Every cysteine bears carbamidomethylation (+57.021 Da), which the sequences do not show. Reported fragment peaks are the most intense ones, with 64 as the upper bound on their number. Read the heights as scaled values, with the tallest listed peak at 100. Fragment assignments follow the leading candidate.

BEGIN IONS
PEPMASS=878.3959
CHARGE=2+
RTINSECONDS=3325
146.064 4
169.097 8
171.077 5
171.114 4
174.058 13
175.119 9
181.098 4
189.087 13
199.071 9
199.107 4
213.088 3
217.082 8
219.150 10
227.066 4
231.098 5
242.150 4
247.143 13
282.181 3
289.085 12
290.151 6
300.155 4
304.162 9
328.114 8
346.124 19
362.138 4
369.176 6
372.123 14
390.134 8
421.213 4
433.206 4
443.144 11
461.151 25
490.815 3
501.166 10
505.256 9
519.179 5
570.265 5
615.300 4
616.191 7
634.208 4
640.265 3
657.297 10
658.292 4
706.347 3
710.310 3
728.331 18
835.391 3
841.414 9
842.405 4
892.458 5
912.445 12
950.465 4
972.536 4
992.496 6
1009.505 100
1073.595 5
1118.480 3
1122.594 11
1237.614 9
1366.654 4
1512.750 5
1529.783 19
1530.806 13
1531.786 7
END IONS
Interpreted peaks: 175.119 -> y1, 304.162 -> y2, 433.206 -> y3, 570.265 -> y4, 657.297 -> y5, 728.331 -> y6, 841.414 -> y7, 421.213 -> y7^2+, 912.445 -> y8, 1009.505 -> y9, 505.256 -> y9^2+, 1122.594 -> y10, 1237.614 -> y11, 1366.654 -> y12, 174.058 -> b1, 289.085 -> b2, 390.134 -> b3, 519.179 -> b4, 634.208 -> b5, 640.265 -> y5-NH3, 710.310 -> y6-H2O, 992.496 -> y9-NH3, 372.123 -> b3-H2O, 501.166 -> b4-H2O, 616.191 -> b5-H2O, 146.064 -> a1, 362.138 -> a3, 169.097 -> int(PA), 189.087 -> int(DT-CO), 199.071 -> int(DT-H2O), 213.088 -> int(TE-H2O), 217.082 -> int(DT), 231.098 -> int(TE), 282.181 -> int(LPA), 328.114 -> int(DTE-H2O), 346.124 -> int(DTE), 461.151 -> int(DTED)
ID: [Acetyl]-MDTEDLPALASHEER, 99%
Mods: acetylation on the N-terminus
Calculated mass: 1754.7781 Da
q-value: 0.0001
Taxon: Madurella mycetomatis
Measured neutral mass: 1754.777 Da
Stretches of unproven order: none

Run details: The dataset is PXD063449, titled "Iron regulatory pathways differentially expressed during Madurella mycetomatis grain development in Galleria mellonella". Organism: Madurella mycetomatis. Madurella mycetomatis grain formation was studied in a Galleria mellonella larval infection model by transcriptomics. Recorded for this sample: strain: MM55; material: mycelia; treatment: iron limitation; time: 7 days; medium: iron-deplete yeast nitrogen base with glucose and glutamine, pH 6.5; extract: SDS lysate, FASP tryptic digest. The sample was digested using trypsin. MS instrument: Q Exactive | fragmentation: HCD.